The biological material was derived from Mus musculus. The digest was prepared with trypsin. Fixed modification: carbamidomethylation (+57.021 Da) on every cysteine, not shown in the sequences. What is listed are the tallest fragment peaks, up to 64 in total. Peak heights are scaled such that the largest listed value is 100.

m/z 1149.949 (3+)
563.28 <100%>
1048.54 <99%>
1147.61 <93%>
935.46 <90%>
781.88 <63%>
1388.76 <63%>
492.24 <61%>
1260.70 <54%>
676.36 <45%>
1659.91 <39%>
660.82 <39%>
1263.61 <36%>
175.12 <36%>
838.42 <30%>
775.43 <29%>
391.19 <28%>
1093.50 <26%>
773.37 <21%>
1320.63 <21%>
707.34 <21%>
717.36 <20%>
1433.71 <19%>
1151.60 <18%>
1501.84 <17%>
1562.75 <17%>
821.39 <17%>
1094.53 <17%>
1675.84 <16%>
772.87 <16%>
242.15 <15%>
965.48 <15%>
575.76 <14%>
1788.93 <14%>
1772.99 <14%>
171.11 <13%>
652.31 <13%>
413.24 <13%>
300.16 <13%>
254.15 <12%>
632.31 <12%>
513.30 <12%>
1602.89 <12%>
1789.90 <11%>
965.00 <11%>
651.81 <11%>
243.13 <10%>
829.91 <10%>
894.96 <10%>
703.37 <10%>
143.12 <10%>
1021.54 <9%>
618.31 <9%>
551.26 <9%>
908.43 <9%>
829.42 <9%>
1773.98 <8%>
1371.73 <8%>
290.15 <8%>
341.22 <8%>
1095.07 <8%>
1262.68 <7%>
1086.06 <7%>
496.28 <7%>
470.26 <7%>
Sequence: NDLAHGVNSGQGLGIEIIGTLQLVLCVLATTDR (confident)
Monoisotopic mass: 3446.8192 Da
Intensity explained: 91%
Protein: Aquaporin-1 (Aqp1, Q02013)
Location: 127-159
Species: Mus musculus
Measured neutral mass: 3446.825 Da
Order taken from the database: N1-H5, G6-V7, G10-Q11
Fragment annotation:
563.28 <100%> "y5"
1048.54 <99%> "y9"
1147.61 <93%> "y10"
935.46 <90%> "y8"
781.88 <63%> "b16++"
1388.76 <63%> "y12"
492.24 <61%> "y4"
1260.70 <54%> "y11"
676.36 <45%> "y6"
1659.91 <39%> "y15"
660.82 <39%> "b14++"
1263.61 <36%> "b13"
175.12 <36%> "y1"
838.42 <30%> "b17++"
775.43 <29%> "y7"
391.19 <28%> "y3"
1093.50 <26%> "b11"
773.37 <21%> "b16-NH3++"
1320.63 <21%> "b14"
707.34 <21%> "b7"
717.36 <20%> "b15++"
1433.71 <19%> "b15"
1151.60 <18%> "?"
1501.84 <17%> "y13"
1562.75 <17%> "b16"
821.39 <17%> "b8"
1094.53 <17%> "?"
1675.84 <16%> "b17"
772.87 <16%> "b16-H2O++"
242.15 <15%> "int LQ"
965.48 <15%> "?"
575.76 <14%> "b12++"
1788.93 <14%> "b18"
1772.99 <14%> "y16"
171.11 <13%> "int GL"
652.31 <13%> "b14-NH3++"
413.24 <13%> "int LGIE"
300.16 <13%> "int DLA"
254.15 <12%> "?"
632.31 <12%> "b13++"
513.30 <12%> "?"
1602.89 <12%> "y14"
1789.90 <11%> "?"
965.00 <11%> "b20-H2O++"
651.81 <11%> "b14-H2O++"
243.13 <10%> "int IE"
829.91 <10%> "b17-NH3++"
894.96 <10%> "b18++"
703.37 <10%> "?"
143.12 <10%> "int GL-CO"
1021.54 <9%> "b21-H2O++"
618.31 <9%> "?"
551.26 <9%> "b5"
908.43 <9%> "b9"
829.42 <9%> "b17-H2O++"
1773.98 <8%> "?"
1371.73 <8%> "y12-NH3"
290.15 <8%> "y2"
341.22 <8%> "int QLV"
1095.07 <8%> "?"
1262.68 <7%> "?"
1086.06 <7%> "b22-NH3++"
496.28 <7%> "?"
470.26 <7%> "?"